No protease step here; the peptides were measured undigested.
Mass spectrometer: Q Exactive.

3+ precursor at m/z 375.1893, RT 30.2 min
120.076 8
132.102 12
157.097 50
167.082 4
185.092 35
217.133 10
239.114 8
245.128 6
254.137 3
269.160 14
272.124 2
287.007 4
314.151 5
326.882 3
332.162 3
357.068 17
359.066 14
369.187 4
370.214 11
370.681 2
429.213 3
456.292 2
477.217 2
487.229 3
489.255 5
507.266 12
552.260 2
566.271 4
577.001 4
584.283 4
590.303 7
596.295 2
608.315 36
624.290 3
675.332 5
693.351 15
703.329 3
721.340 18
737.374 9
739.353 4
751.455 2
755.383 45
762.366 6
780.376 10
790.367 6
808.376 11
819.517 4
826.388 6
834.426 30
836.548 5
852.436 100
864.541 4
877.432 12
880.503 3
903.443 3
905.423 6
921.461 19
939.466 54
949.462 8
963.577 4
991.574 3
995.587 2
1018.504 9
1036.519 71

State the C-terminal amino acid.
L/I (leucine or isoleucine).

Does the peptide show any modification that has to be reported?
The answer is no.

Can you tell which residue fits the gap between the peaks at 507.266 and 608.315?
A residue mass of 101.048, that of threonine (T), matches the observed gap of 101.049.

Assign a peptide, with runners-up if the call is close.
SPSPFTHTHL (prob. 0.99)

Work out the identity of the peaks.
852.44 y(7); 1036.52 y(9); 939.47 y(8); 157.10 a(2); 755.38 y(6); 608.32 y(5); 185.09 b(2); 834.43 y(7)-H2O; 921.46 y(8)-H2O; 721.34 internal PFTHTH; 269.16 y(2); 507.27 y(4); 132.10 y(1); 217.13 internal PF-CO; 1018.50 y(9)-H2O; 737.37 y(6)-H2O; 239.11 internal TH; 590.30 y(5)-H2O; 245.13 internal PF; 489.26 y(4)-H2O; 314.15 internal SPF-H2O; 167.08 b(2)-H2O; 584.28 internal PFTHT; 369.19 prec-H2O+++; 332.16 internal SPF; 487.23 internal FTHT; 254.14 y(4)++; 429.21 internal PSPF; 272.12 b(3); 477.22 internal THTH

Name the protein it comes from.
Breast cancer type 1 susceptibility protein (BRCA1, P38398), residues 1189 to 1198.

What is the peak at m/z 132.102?
The ion at m/z 132.102 is y(1), corresponding to the last residue (L), charge 1+.

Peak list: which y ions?
y1, y2, y4, y5, y6, y7, y8 and y9.

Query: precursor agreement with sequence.
From the calculated m/z, 375.1892, an error of +0.2 ppm follows.